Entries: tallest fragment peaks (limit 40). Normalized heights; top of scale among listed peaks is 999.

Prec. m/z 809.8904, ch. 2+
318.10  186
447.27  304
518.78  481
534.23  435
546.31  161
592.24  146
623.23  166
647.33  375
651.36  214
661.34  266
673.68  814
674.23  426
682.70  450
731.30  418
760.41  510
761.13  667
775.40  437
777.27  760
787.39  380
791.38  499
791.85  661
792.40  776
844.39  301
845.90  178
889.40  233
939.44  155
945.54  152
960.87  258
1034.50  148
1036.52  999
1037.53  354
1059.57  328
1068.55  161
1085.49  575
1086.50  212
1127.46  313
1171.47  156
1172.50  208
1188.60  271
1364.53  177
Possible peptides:
1. (+42.01)-SGMIENGLQLSDNAK (0.99)
Elemental formula: C66H111N19O26S; Theoretical neutral mass: 1617.7668 Da; Error: -0.4 ppm; Intensity explained: 35%; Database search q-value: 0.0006; Protein match: DNA-directed RNA polymerase III subunit RPC6 (RPC34, P32910); Residues: 2-16; Residues whose order the peaks leave open: S1-M3, D12-K15
What each peak is:
ion	m/z
b3	318.10
y4	447.27
y5	534.23
y6	647.33
y12++	651.36
b6	674.23
b7	731.30
y7	775.40
b8	844.39
y9	945.54
y10	1059.57
b10-NH3	1068.55
b10	1085.49
b10 M+1	1086.50
y11-NH3	1171.47
b11	1172.50
y11	1188.60

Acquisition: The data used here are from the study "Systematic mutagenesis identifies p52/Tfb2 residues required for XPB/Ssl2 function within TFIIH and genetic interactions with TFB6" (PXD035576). The material is from Saccharomyces cerevisiae. Sample conditions: material: Rad3-protein A immunoprecipitate (TFIIH) from whole-cell extract; medium: CSM minus leucine; extract: IgG pull-down, TEV elution, trypsin digest. The digest was prepared with trypsin. The peptides were measured on Orbitrap Eclipse. The fragment scans are low resolution (about ±0.5 m/z).